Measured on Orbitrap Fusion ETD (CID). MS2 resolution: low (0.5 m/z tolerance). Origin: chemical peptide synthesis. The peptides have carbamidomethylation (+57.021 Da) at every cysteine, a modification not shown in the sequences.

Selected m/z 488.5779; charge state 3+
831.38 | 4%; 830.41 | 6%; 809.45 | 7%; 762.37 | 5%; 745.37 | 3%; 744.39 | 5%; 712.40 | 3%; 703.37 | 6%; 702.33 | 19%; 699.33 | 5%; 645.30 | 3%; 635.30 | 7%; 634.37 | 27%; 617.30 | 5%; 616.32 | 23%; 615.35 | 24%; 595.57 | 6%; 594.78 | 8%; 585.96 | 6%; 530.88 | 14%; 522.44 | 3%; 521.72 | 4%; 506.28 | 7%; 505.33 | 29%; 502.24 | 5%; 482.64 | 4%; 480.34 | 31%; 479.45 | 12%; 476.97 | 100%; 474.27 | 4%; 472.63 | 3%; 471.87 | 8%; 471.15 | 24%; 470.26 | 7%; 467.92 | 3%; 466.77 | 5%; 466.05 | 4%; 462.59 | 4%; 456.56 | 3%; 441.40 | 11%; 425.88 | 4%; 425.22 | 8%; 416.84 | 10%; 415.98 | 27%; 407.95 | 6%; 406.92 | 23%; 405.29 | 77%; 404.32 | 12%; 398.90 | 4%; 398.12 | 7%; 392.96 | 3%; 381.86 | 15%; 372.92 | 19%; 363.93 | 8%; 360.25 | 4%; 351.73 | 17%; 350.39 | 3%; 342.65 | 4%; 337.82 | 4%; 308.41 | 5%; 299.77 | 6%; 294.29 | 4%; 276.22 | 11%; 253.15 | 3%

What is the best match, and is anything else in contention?
SREELSQETQTR
Confidence: 0.99
Lower-ranked matches: none

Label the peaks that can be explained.
276.22 [y2], 351.73 [b6++], 372.92 [y6-H2O++], 381.86 [y6++], 404.32 [y3], 406.92 [b7-H2O++], 415.98 [b7++], 425.22 [y7++], 480.34 [b8++], 502.24 [b4], 505.33 [y4], 506.28 [y4 13C], 530.88 [b9++], 594.78 [b10++], 615.35 [b5], 634.37 [y5], 635.30 [y5 13C], 702.33 [b6], 703.37 [b6 13C], 762.37 [y6], 830.41 [b7], 831.38 [b7 13C]

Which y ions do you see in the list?
y2, y3, y4, y5, y6 and y7.

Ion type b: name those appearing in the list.
b4, b5, b6, b7, b8, b9 and b10.

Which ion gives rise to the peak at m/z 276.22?
m/z 276.22: y2, the last 2 residues (TR), charge 1+.